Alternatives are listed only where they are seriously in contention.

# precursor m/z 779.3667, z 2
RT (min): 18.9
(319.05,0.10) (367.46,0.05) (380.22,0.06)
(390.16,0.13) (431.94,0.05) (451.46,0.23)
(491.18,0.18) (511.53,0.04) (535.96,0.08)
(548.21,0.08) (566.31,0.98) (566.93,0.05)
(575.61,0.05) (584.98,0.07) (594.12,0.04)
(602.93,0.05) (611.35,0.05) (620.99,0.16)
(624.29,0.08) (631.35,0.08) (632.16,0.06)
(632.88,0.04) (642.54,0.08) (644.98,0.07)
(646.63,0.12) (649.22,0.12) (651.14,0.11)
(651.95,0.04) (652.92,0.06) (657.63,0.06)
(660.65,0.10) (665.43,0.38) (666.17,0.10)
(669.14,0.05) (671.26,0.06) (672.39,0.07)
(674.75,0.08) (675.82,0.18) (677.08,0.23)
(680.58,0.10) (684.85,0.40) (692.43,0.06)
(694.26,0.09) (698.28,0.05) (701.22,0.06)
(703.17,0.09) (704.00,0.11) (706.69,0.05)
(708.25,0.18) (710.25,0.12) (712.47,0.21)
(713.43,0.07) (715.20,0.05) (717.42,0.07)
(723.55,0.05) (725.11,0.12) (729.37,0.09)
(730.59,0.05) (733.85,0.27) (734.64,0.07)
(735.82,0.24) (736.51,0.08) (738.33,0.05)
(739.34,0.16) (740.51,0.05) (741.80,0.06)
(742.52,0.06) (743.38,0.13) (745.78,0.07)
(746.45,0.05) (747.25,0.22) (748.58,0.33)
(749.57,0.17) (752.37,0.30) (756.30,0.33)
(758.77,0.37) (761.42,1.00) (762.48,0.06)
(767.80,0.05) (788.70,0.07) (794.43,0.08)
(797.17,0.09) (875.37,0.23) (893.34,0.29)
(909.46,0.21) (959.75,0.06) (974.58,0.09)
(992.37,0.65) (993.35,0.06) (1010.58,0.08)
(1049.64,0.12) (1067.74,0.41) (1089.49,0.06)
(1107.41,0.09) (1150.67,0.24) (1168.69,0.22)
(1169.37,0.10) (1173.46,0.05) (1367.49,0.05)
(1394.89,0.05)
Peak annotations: 451.46 (y1), 566.31 (y2), 665.43 (y3), 794.43 (y4), 909.46 (y5), 1010.58 (y6), 1067.74 (y7), 1168.69 (y8), 584.98 (y8^2+), 684.85 (y10^2+), 319.05 (b2), 390.16 (b3), 491.18 (b4), 548.21 (b5), 649.22 (b6), 893.34 (b8), 992.37 (b9), 1107.41 (b10), 875.37 (b8-18), 1089.49 (b10-18), 993.35 (b9 isotope)
Sequences that fit:
1. [Acetyl]-M[Oxidation]EATGTDEVDK[TMTpro] 0.99
Modifications: acetylation on the N-terminus, oxidation on M1 and a TMTpro tag on K11 | Elemental formula: C57[13C]7H105N13[15N]2O27S | Error: -0.8 ppm | Cleavages seen: 10 of 10 | Organism: Homo sapiens | Neutral mass: 1556.719 Da | Residues the ladder does not order: none

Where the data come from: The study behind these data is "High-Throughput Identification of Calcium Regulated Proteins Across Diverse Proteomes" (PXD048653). The sample under study is from Homo sapiens. Sample conditions: strain: HEK293T; material: cell lysate, soluble fraction after heating; treatment: thermal gradient 42-62 °C (PISA); fraction: 2. The proteins underwent trypsin digestion. Tandem mass spectra were obtained on Orbitrap Eclipse by means of CID fragmentation. The fragment scans are low resolution (about ±0.5 m/z).